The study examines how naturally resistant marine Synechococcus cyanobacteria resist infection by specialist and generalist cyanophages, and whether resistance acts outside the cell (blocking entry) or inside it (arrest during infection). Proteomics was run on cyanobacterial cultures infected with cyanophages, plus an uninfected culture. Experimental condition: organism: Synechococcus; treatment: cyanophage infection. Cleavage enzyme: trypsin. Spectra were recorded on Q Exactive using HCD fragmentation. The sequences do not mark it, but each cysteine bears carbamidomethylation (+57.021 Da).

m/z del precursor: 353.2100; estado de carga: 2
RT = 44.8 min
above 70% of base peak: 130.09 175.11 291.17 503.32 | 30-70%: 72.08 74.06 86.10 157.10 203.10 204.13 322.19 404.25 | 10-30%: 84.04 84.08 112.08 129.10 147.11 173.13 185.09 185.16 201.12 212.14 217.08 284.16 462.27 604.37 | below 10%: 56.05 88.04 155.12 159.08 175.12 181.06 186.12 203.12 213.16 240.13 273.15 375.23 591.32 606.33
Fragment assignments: 147.11 (y1); 204.13 (y2); 291.17 (y3); 404.25 (y4); 503.32 (y5); 604.37 (y6); 203.10 (b2); 129.10 (y1-H2O); 130.09 (y1-NH3); 186.12 (y2-H2O); 273.15 (y3-H2O); 185.09 (b2-H2O); 284.16 (b3-H2O); 74.06 (a1); 175.11 (a2); 173.13 (int(TV-CO)); 185.16 (int(VI-CO)); 201.12 (int(TV)); 213.16 (int(VI)); 72.08 (Imm-V); 84.08 (Imm-K-NH3); 86.10 (Imm-L/I)
Candidate: TTVISGK
Probability: 0.99
Modified residues: none
Chemical formula: C30H56N8O11
Calculated mass: 704.4069 Da
Precursor error: -2.0 ppm
Intensity explained: 79%
Backbone bonds with an ion: 6 of 6
Precursor neutral mass: 704.405 Da
Order not shown by the fragments: none